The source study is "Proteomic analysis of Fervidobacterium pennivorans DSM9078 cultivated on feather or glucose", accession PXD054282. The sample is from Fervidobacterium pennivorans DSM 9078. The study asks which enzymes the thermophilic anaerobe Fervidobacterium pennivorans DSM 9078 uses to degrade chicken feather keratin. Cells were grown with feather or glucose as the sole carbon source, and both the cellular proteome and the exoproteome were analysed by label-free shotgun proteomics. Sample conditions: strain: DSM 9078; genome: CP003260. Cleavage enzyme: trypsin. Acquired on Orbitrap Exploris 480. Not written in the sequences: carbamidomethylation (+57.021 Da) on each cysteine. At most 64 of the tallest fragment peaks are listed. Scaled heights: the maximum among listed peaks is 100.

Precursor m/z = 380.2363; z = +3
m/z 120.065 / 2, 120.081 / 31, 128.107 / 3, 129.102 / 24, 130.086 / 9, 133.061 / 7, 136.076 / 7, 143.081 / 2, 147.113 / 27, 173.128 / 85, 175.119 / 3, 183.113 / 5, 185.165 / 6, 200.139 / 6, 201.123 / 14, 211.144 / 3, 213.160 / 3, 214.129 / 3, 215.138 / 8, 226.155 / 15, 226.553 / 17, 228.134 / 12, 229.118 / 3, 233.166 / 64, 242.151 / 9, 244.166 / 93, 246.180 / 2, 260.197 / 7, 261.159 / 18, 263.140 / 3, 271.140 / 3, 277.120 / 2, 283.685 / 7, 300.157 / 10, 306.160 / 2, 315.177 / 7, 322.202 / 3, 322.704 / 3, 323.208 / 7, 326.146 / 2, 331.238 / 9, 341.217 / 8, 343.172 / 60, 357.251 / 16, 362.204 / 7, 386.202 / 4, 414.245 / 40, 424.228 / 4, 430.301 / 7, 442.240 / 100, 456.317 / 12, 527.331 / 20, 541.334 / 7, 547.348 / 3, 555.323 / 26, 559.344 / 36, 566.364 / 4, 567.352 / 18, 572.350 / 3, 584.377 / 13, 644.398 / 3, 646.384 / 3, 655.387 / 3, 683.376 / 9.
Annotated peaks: 442.240 (b4+); 244.166 (y2+); 343.172 (b3+); 414.245 (a4+); 147.113 (y1+); 555.323 (b5+); 129.102 (y1-H2O+); 527.331 (a5+); 567.352 (y5-NH3+); 357.251 (y3+); 226.155 (y2-H2O+); 201.123 (internal EV-CO); 584.377 (y5+); 456.317 (y4+); 228.134 (internal QV); 130.086 (y1-NH3+); 683.376 (b6+); 242.151 (internal IQ); 341.217 (internal VIQ); 315.177 (a3+); 200.139 (internal QV-CO); 185.165 (internal VI-CO); 424.228 (b4-H2O+); 214.129 (b2+); 229.118 (internal EV); 211.144 (internal LP); 213.160 (internal VI); 655.387 (a6+); 326.146 (b3-NH3+)
Sequence: RGEVIQVLPK
Reliability: 99%
Modifications: none
Chemical formula: C51H91N15O14
Calculated mass: 1137.6870 Da
Explained intensity: 59%
Bonds covered: 8 of 9
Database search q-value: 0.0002
Protein: Large ribosomal subunit protein uL24 (rplX, H9UD86)
Protein positions: 22-31
Protein's organism: Fervidobacterium pennivorans
Precursor neutral mass: 1137.687 Da